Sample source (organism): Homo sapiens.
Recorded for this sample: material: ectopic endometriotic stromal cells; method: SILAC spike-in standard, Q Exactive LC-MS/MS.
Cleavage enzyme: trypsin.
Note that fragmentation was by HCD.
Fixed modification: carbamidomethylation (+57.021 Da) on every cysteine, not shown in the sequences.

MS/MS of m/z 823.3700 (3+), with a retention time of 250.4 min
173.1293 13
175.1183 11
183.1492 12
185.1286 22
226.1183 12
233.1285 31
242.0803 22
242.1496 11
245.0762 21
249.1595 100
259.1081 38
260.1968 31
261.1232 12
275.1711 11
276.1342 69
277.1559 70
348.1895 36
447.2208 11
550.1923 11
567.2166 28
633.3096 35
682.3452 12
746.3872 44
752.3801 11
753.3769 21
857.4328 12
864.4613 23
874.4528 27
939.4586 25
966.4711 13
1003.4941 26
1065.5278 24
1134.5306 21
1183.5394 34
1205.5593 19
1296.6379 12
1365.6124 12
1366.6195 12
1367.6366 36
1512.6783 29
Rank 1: FQQDDAHIFCAMEQIEDEIK with an M+1 precursor, probability 0.90
Formula: C106H159N27O37S2 | Share of listed intensity explained: 37% | Cleavages seen: 10 of 19 | From protein: Threonine--tRNA ligase 1, cytoplasmic (TARS1, P26639) | Position in protein: 458-477 | Stretches of unproven order: F1-Q2, Q3-I8, E16-E18, I19-K20
Peaks accounted for: 276.1342 = b2, 746.3872 = y6, 259.1081 = b2-NH3, 633.3096 = y5, 260.1968 = y2, 1512.6783 = y12, 874.4528 = y7, 1003.4941 = y8, 1134.5306 = y9, 1205.5593 = y10, 1366.6195 = y11 isotope, 857.4328 = y7-NH3, 1365.6124 = y11